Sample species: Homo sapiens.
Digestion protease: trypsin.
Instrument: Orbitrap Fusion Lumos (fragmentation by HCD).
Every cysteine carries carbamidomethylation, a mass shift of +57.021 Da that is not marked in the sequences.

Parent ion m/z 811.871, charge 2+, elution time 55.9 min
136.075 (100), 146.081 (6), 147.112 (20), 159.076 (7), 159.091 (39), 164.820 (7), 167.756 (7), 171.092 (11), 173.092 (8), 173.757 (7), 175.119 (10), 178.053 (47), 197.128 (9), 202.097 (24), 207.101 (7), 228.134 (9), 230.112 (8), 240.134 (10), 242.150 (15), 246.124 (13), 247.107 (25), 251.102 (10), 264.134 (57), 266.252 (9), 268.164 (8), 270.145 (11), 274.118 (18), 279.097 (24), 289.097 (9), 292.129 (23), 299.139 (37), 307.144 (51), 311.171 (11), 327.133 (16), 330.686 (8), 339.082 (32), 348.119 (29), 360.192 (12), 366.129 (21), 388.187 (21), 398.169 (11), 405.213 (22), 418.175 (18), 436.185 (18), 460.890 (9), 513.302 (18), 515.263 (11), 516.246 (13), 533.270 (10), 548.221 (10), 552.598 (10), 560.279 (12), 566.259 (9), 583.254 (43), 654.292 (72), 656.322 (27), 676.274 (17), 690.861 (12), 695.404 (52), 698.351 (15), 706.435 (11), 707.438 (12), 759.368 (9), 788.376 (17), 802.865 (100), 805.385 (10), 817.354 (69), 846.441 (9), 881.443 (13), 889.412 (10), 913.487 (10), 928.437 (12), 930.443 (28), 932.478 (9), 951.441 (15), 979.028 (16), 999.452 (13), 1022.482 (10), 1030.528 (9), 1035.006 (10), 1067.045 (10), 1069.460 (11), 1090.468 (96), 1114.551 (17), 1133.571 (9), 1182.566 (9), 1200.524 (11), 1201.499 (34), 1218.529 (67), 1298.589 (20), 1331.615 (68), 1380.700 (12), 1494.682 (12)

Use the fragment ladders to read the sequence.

Precursor m/z 811.871, charge 2+, neutral mass 1621.727 Da.

Reading the y ions from the C-terminus, with water plus a proton (19.018) as the start:
y1 147.112: +128.094 = K
y2 307.144: +160.032 = C(+57.02)
y3 436.185: +129.041 = E
y4 583.254: +147.069 = F
y5 654.292: +71.038 = A
y6 817.354: +163.062 = Y
y7 930.443: +113.089 = L/I
y8 1090.468: +160.025 = C(+57.02)
y9 1218.529: +128.061 = Q
y10 1331.615: +113.086 = L/I
y11 1494.682: +163.067 = Y
Going from the last y ion to the whole peptide (MH+): 128.05 = Q

b ladder from the N-terminus, baseline proton = 1.007:
b2 292.129: +291.122 = a gap that may be Q + Y (this step gives no order)
b3 405.213: +113.084 = L/I
b4 533.270: +128.057 = Q

The peptide comes out as QYIQCLYAFECK, calculated mass 1621.727 Da. The ladders do not distinguish L from I.

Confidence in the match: firm
Identified fragments: 136.075 (imm Y) | 147.112 (y1) | 242.150 (internal IQ) | 264.134 (a2) | 274.118 (b2-H2O) | 289.097 (internal QC) | 292.129 (b2) | 307.144 (y2) | 388.187 (b3-NH3) | 405.213 (b3) | 418.175 (y3-H2O) | 436.185 (y3) | 515.263 (b4-H2O) | 516.246 (b4-NH3) | 533.270 (b4) | 583.254 (y4) | 654.292 (y5) | 676.274 (b5-NH3) | 788.376 (b6-H2O) | 802.865 (precursor-H2O++) | 817.354 (y6) | 930.443 (y7) | 951.441 (b7-H2O) | 1022.482 (b8-H2O) | 1090.468 (y8) | 1200.524 (y9-H2O) | 1201.499 (y9-NH3) | 1218.529 (y9) | 1298.589 (b10-H2O) | 1331.615 (y10) | 1494.682 (y11)